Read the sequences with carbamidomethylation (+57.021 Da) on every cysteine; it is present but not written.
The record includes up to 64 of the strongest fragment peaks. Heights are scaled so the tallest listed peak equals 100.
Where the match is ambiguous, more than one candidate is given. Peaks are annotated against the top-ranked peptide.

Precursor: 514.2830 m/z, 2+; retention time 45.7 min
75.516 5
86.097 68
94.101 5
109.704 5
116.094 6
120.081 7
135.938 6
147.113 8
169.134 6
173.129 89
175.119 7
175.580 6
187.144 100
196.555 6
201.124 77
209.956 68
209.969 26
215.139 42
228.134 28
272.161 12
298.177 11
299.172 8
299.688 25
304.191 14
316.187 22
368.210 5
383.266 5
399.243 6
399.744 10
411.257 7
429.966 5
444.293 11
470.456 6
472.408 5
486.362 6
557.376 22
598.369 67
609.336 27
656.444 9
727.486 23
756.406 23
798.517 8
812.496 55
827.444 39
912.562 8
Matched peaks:
* 175.119 = y1
* 609.336 = y5
* 756.406 = y6
* 827.444 = y7
* 201.124 = b2
* 272.161 = b3
* 173.129 = a2
* 86.097 = imm. L/I
* 120.081 = imm. F
Peptide candidates: {"SLAFSLAYR": "98%"}
Chemical formula: C48H74N12O13
Calculated mass: 1026.5498 Da
Share of listed intensity explained: 35%
Bonds covered: 4 of 8
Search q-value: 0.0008
Protein: Phenylalanine--tRNA ligase beta subunit (pheT, P74296)
Neutral mass: 1026.551 Da

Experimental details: Source organism: Synechocystis sp. PCC 6803 substr. GT-I. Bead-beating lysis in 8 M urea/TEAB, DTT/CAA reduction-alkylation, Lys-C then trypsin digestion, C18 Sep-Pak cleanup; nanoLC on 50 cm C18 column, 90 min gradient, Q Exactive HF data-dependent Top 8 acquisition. Sample conditions: strain: PCC 6803 substrain GT-I; material: cells; medium: BG-11; setting: turbidostat photobioreactor, artificial day-night light regime, 7% CO2. Proteins were proteolysed with trypsin. Instrument and fragmentation method: Q Exactive HF, HCD.